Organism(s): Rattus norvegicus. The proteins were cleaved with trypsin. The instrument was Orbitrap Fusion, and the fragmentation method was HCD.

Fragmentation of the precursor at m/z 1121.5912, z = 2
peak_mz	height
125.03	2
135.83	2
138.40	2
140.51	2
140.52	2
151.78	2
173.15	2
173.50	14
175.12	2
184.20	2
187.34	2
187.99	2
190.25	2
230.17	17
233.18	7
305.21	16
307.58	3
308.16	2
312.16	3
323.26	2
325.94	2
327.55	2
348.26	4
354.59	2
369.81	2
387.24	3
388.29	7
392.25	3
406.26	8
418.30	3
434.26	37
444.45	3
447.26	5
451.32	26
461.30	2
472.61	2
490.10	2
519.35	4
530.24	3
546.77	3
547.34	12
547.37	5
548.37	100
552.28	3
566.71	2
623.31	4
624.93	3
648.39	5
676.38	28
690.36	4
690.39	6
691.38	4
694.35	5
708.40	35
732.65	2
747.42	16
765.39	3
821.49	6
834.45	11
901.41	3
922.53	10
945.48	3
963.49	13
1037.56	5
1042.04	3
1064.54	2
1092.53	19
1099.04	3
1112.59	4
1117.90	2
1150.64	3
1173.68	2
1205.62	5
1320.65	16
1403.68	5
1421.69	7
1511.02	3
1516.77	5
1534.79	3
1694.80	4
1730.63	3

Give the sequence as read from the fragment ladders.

Neutral mass 2241.168 Da (precursor m/z 1121.5912, 2+).

Reading the y ions from the C-terminus, with water plus a proton (19.018) as the start:
y1 451.32: +432.30 = K(+304.21)
y2 548.37: +97.05 = P
y3 708.40: +160.03 = C(+57.02)
y4 821.49: +113.09 = L/I
y5 922.53: +101.04 = T
y6 1037.56: +115.03 = D
y7 1150.64: +113.08 = L/I
Final y -> MH+: 1091.54 = an open gap

Start at 1.007 (a proton) and follow the b series from the N-terminus:
b1 434.26: +433.25 = E with the terminal +304.21
b2 547.34: +113.08 = L/I
b3 676.38: +129.04 = E
b4 747.42: +71.04 = A
b5 834.45: +87.03 = S
b6 963.49: +129.04 = E
b7 1092.53: +129.04 = E
b8 1205.62: +113.09 = L/I
b9 1320.65: +115.03 = D
b10 1421.69: +101.04 = T
b12 1694.80: +273.11 = a gap (could be C(+57.02) + L/I, or S + W, in either order)
Remainder from the last b ion to MH+ minus water: 529.36 = a gap (could be K(+304.21) + P, in either order)

Peptide matched to the spectrum: (+304.21)-ELEASEELDTIC(+57.02)PK(+304.21), computed mass 2241.170 Da. These steps cannot tell L from I.

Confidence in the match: high
Explained peaks: {"y1": 451.32, "y2": 548.37, "y3": 708.40, "y4": 821.49, "y5": 922.53, "y6": 1037.56, "y7": 1150.64, "b1": 434.26, "b2": 547.34, "b3": 676.38, "b4": 747.42, "b5": 834.45, "b6": 963.49, "b7": 1092.53, "b8": 1205.62, "b9": 1320.65, "b10": 1421.69, "b12": 1694.80, "y3-H2O": 690.39, "y3-NH3": 691.38, "b6-H2O": 945.48, "b10-H2O": 1403.68, "b11-H2O": 1516.77, "a1": 406.26, "a2": 519.35, "a3": 648.39, "a7": 1064.54, "p-H2O++": 1112.59, "tag ion": 305.21}